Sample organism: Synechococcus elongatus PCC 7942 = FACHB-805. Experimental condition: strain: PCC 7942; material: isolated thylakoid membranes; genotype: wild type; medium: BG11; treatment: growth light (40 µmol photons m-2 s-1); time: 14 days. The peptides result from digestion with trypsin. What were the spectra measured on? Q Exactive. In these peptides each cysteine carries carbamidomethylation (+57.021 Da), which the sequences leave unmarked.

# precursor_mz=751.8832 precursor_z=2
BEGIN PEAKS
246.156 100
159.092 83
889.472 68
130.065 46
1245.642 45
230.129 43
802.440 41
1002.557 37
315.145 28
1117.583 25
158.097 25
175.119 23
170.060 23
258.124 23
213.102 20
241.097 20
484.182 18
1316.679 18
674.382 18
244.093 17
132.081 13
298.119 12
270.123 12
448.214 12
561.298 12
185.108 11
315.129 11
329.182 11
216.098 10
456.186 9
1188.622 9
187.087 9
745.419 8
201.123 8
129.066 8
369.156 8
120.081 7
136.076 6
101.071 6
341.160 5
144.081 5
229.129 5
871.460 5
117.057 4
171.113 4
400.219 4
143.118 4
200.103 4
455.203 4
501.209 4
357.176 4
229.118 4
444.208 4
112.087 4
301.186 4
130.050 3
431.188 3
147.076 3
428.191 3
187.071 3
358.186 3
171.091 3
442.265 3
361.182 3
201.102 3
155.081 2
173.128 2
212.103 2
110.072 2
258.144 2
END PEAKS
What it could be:
  WAGADLSGALLSDAR (confidence 99%)
Modified residues: none
Monoisotopic mass: 1501.7525 Da
Share of listed intensity explained: 70%
Cleavages seen: 14 of 14
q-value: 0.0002
Protein match: Pentapeptide repeat (Synpcc7942_0415, Q31R72)
Location: 240-254
Precursor neutral mass: 1501.752 Da
Order not fixed by the main ion series: none
Labelled peaks:
m/z 101.071: int AG-CO
m/z 112.087: R-NH3 immonium
m/z 129.066: int AG
m/z 159.092: W immonium
m/z 173.128: int LS-CO
m/z 175.119: y1
m/z 187.071: int AD
m/z 200.103: int AGA
m/z 201.123: int LS
m/z 216.098: int SGA
m/z 229.118: int DL
m/z 229.129: y2-NH3
m/z 230.129: a2
m/z 244.093: int GAD
m/z 246.156: y2
m/z 258.124: b2
m/z 258.144: int LSG
m/z 315.129: int AGAD
m/z 315.145: b3
m/z 329.182: int LSGA
m/z 357.176: int GADL
m/z 361.182: y3
m/z 431.188: y4-NH3
m/z 448.214: y4
m/z 501.209: b5
m/z 561.298: y5
m/z 674.382: y6
m/z 745.419: y7
m/z 802.440: y8
m/z 871.460: y9-H2O
m/z 889.472: y9
m/z 1002.557: y10
m/z 1117.583: y11
m/z 1188.622: y12
m/z 1245.642: y13
m/z 1316.679: y14